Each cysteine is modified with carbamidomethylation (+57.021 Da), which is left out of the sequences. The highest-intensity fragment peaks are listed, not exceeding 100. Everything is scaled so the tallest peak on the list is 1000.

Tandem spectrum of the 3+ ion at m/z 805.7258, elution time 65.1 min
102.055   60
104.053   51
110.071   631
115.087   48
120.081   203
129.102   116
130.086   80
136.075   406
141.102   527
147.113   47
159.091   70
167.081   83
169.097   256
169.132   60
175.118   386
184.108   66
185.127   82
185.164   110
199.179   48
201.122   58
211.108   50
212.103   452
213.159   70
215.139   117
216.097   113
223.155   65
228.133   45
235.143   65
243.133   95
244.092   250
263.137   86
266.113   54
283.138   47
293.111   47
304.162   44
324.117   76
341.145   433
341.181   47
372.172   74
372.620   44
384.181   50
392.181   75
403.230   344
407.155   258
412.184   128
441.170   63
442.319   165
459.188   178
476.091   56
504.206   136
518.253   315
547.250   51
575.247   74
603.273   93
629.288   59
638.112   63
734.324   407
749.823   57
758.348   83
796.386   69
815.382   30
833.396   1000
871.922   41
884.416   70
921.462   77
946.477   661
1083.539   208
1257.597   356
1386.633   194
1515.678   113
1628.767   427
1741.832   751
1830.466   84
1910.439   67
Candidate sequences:
#1 APNEYVILEESSHIVTDDVER (0.99)
Modified residues: none
Calculated monoisotopic mass: 2414.1601 Da
Matched intensity: 82%
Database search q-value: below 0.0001
Source protein: AB hydrolase-1 domain-containing protein (HMPREF9195_00443, A0AA87TH86)
Protein positions: 220-240
Observed mass: 2414.156 Da
Order not fixed by the main ion series: A1-P2, T16-D17
Assigned peaks:
833.396  y7
1741.832  y15
946.477  y8
110.071  Imm-H
141.102  a2
212.103  int PN
341.145  int PNE
1628.767  y14
734.324  y6
136.075  Imm-Y
175.118  y1
1257.597  y11
403.230  y3
518.253  y4
407.155  int NEY
169.097  b2
244.092  int NE
1083.539  y9
1386.633  y12
504.206  int PNEY
412.184  b4
215.139  int LE-CO
216.097  int NE-CO
1515.678  y13
185.164  int VI-CO
243.133  int LE
603.273  int PNEYV
263.137  int YV
758.348  y13^2
392.181  int EYV
372.172  int LEE
575.247  b5
213.159  int VI
184.108  int PN-CO
235.143  int YV-CO
441.170  int ESSH
102.055  Imm-E
201.122  int VT
749.823  y13-NH3^2
266.113  b3-NH3
547.250  a5
283.138  b3
293.111  int EY
304.162  y2
815.382  y7-H2O

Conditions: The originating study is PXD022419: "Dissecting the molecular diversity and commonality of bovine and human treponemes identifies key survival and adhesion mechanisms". Sample conditions: material: cell pellet. Digestion enzyme: trypsin. Which instrument? Q Exactive.